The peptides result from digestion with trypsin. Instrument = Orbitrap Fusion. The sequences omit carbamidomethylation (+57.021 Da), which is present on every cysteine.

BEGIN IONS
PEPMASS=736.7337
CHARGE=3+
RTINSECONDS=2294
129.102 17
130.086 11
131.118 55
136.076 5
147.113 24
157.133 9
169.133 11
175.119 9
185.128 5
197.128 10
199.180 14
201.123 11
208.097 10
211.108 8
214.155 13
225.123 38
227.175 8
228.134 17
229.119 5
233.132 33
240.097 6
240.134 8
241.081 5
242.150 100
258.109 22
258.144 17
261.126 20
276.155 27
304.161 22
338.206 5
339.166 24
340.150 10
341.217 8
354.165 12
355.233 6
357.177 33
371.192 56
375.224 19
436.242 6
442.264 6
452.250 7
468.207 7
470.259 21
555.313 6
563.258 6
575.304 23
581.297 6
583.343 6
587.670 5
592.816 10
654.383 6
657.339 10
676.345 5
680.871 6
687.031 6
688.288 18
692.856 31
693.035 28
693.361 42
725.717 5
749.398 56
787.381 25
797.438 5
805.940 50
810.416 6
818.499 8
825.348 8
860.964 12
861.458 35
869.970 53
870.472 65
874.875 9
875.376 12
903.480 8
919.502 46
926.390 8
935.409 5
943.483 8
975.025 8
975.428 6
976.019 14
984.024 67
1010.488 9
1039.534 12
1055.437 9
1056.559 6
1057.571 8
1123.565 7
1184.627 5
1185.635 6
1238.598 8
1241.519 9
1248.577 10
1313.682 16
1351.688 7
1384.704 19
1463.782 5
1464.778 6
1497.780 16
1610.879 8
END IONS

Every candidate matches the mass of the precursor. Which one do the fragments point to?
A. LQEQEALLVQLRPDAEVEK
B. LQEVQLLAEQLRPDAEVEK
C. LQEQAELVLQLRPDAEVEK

LQEVQLLAEQLRPDAEVEK, candidate B.

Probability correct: 0.99
Fragment annotation: 147.113 -> y1, 276.155 -> y2, 375.224 -> y3, 575.304 -> y5, 787.381 -> y7, 943.483 -> y8, 1056.559 -> y9, 1184.627 -> y10, 592.816 -> y10++, 657.339 -> y11++, 1384.704 -> y12, 692.856 -> y12++, 1497.780 -> y13, 749.398 -> y13++, 1610.879 -> y14, 805.940 -> y14++, 869.970 -> y15++, 919.502 -> y16++, 984.024 -> y17++, 242.150 -> b2, 371.192 -> b3, 470.259 -> b4, 129.102 -> y1-H2O, 130.086 -> y1-NH3, 258.144 -> y2-H2O, 1039.534 -> y9-NH3, 860.964 -> y15-H2O++, 861.458 -> y15-NH3++, 975.025 -> y17-H2O++, 225.123 -> b2-NH3, 354.165 -> b3-NH3, 452.250 -> b4-H2O, 581.297 -> b5-NH3, 214.155 -> a2, 442.264 -> a4, 157.133 -> internal LA-CO, 185.128 -> internal LA, 199.180 -> internal LL-CO, 201.123 -> internal EV-CO, 211.108 -> internal EV-H2O, 227.175 -> internal LL, 228.134 -> internal VQ, 229.119 -> internal EV, 240.097 -> internal QE-H2O, 258.109 -> internal QE, 339.166 -> internal QEV-H2O, 341.217 -> internal VQL, 355.233 -> internal QLL, 357.177 -> internal QEV, 693.361 -> y12++ isotope, 870.472 -> y15++ isotope, 1185.635 -> y10 isotope